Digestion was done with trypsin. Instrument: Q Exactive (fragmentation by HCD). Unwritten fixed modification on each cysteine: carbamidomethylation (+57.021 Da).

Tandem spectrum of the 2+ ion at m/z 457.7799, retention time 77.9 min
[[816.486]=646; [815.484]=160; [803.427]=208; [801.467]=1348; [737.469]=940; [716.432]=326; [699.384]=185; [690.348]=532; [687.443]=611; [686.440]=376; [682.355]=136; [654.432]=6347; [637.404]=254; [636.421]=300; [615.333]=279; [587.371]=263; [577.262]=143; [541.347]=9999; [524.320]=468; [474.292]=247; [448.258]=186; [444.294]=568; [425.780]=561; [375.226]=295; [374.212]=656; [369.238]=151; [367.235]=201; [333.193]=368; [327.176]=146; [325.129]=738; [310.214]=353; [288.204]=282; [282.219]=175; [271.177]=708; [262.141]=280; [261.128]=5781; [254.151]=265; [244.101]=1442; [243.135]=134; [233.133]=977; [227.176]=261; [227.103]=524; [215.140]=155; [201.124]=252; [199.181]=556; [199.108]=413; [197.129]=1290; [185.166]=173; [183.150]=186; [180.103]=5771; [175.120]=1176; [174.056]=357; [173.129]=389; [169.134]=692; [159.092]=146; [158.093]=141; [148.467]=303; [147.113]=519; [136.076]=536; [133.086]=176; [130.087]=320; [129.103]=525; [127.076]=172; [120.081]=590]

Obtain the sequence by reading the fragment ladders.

The precursor at m/z 457.7799 with charge 2+ has a neutral mass of 913.545 Da.

y series, read from the C-terminus, starting from water plus a proton (19.018):
y1 175.120: +156.102 = R
y2 288.204: +113.084 = L/I
y(n) 444.294: +156.090 = perhaps R, or G + V (order unknown)
y(n) 541.347: +97.053 = P
y(n) 654.432: +113.085 = L/I
y(n) 801.467: +147.035 = M(+15.99)
MH+ exceeds the last y ion by 113.09, corresponding to L/I

b-ion ladder, read starting at the N-terminus, from a single proton (1.007):
b2 261.128: +260.121 = perhaps L/I + M(+15.99), or P + Y (order unknown)
b3 374.212: +113.084 = L/I

Putting the steps together: LM[Oxidation]LP[156.090]LR. This is not a full sequence. I and L are not distinguished.

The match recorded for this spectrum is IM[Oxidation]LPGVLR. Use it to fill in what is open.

- GV: calculated 156.090, observed 156.090
The whole peptide comes to 913.542 Da, against 913.545 measured.

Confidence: very high
Fragment matches:
175.12: y1
288.20: y2
444.29: y4
541.35: y5
271.18: y5^2
654.43: y6
801.47: y7
261.13: b2
374.21: b3
158.09: y1-17
524.32: y5-17
637.40: y6-17
737.47: y7-64
197.13: b2-64
310.21: b3-64
233.13: a2
425.78: p-64^2
254.15: int(PGV)
367.24: int(LPGV)